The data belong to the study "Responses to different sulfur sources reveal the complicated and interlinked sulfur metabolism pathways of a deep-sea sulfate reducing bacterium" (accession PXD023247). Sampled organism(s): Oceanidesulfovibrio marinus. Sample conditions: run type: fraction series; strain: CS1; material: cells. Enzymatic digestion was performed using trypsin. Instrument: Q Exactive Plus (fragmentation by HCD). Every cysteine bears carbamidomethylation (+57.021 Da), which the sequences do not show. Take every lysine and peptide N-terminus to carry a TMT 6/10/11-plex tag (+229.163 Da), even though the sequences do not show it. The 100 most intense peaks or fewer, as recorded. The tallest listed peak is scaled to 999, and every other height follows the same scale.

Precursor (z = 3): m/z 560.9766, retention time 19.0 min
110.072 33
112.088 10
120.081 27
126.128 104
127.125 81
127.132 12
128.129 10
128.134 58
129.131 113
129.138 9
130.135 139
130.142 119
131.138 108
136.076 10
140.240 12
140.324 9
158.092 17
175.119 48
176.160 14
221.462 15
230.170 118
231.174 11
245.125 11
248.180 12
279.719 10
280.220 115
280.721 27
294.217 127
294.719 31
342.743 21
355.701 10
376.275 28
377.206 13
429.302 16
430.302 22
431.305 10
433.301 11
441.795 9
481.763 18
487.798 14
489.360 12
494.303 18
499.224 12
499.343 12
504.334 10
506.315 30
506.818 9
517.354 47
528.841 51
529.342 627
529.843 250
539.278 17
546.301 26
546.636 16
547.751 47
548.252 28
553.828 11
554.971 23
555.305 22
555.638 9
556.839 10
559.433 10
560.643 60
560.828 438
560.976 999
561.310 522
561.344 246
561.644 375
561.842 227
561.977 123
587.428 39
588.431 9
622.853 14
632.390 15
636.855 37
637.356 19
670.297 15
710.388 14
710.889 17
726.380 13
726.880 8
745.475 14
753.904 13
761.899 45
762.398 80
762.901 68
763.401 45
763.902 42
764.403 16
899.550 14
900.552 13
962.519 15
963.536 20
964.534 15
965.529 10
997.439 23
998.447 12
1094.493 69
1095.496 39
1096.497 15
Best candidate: KPPTETCFSR (firm)
Elemental formula: C68[13C]8H123N17[15N]2O21S
Precursor error: +0.5 ppm
Bonds covered: 8 of 9
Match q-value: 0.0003
Observed mass: 1679.908 Da
Order not shown by the fragments: P3-T4
Assigned peaks:
precursor^3: 560.976
precursor^3+i: 561.310
precursor^3+2i: 561.644
reporter ion: 130.135
b1^2: 294.217
precursor^3+3i: 561.977
reporter ion: 130.142
cleaved tag: 230.170
reporter ion: 129.131
reporter ion: 131.138
reporter ion: 126.128
reporter ion: 127.125
y9: 1094.493
reporter ion: 128.134
y1: 175.119
y9^2: 547.751
y9+i: 1095.496
b1: 587.428
b7^2: 636.855
b1^2+i: 294.719
b5^2: 506.315
y9^2+i: 548.252
immonium F: 120.081
precursor-H2O^3: 554.971
y8: 997.439
precursor-H2O^3+i: 555.305
b2^2: 342.743
b7^2+i: 637.356
b8^2+i: 710.889
y1-NH3: 158.092
y9+2i: 1096.497
y5: 670.297
b8^2: 710.388
b9^2: 753.904
y8^2: 499.224
reporter ion: 127.132
y8+i: 998.447
cleaved tag+i: 231.174
y2-NH3: 245.125
immonium R-NH3: 112.088
b6^2: 556.839
reporter ion: 128.129
b5^2+i: 506.818
b1+i: 588.431
b4^2: 441.795
reporter ion: 129.138
precursor-H2O^3+2i: 555.638